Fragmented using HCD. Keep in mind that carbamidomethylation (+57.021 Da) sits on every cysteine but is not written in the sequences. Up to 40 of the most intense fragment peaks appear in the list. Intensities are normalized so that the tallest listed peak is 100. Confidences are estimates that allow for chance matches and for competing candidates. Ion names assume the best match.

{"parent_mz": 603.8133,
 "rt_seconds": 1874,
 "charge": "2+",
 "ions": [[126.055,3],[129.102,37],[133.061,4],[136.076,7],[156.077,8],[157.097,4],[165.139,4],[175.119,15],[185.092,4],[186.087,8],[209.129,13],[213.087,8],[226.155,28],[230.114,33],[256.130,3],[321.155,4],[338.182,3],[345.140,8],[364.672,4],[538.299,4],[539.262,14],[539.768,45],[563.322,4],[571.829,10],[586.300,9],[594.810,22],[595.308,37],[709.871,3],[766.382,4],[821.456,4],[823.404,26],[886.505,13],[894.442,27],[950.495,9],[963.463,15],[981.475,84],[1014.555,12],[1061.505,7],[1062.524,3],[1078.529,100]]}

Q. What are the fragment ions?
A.
y1 175.119
y2 338.182
y4 538.299
y6 766.382
y7 823.404
y8 894.442
y9 981.475
y10 1078.529
y10^2 539.768
b2 226.155
y2-NH3 321.155
y9-H2O 963.463
y10-NH3 1061.505
b2-NH3 209.129
parent-H2O^2 594.810
int PS-CO 157.097
int PS 185.092
int PSA 256.130
imm Y 136.076

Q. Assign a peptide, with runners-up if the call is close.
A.
1. KPSAGNNSLYR	0.99